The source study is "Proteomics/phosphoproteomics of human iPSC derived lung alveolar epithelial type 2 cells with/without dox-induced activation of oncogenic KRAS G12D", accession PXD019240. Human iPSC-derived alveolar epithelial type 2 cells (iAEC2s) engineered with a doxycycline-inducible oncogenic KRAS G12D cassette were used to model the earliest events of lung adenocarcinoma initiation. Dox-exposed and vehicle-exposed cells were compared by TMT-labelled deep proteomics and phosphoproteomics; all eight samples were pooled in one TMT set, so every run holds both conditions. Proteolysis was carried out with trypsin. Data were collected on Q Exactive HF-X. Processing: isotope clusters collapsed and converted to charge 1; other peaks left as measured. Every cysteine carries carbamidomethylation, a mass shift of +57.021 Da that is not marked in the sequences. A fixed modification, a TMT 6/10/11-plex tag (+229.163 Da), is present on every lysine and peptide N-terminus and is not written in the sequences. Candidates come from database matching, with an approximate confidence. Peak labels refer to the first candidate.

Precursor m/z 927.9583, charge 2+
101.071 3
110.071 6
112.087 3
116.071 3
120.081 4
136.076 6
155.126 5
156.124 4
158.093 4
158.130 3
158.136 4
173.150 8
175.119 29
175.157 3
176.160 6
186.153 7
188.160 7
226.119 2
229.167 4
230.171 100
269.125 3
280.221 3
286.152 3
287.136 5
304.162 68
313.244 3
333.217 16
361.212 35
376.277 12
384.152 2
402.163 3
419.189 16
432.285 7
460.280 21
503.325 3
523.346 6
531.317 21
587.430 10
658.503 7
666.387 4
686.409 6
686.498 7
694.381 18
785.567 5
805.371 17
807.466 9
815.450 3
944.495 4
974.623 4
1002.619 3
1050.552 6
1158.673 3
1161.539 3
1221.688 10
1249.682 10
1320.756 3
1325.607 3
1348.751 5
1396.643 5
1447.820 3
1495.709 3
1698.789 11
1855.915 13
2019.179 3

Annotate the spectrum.
y1 +R at 175.119; y2 +E at 304.162; y3 +D at 419.189; y7 at 805.371; y10 +LQD at 1161.539; b1 +M at 361.212; b2 +V at 460.280; b3 +A at 531.317; b4 +Y at 694.381; b5 +L at 807.466; b7 +QD at 1050.552; y1-NH3 at 158.093; y2-H2O at 286.152; y2-NH3 at 287.136; y3-NH3 at 402.163; a1 at 333.217; a2 at 432.285; a3 at 503.325; a4 at 666.387; Q immonium at 101.071; R-NH3 immonium at 112.087; Y immonium at 136.076; tag ion at 230.171

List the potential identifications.
MVAYLQDSALDDER (99%)

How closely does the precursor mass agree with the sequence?
We calculate m/z 927.9589, so the error is -0.6 ppm.

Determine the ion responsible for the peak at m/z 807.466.
The ion b5 gives the peak at m/z 807.466; it corresponds to the first 5 residues (MVAYL), charge 1+.

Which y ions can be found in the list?
y1, y2, y3, y7 and y10.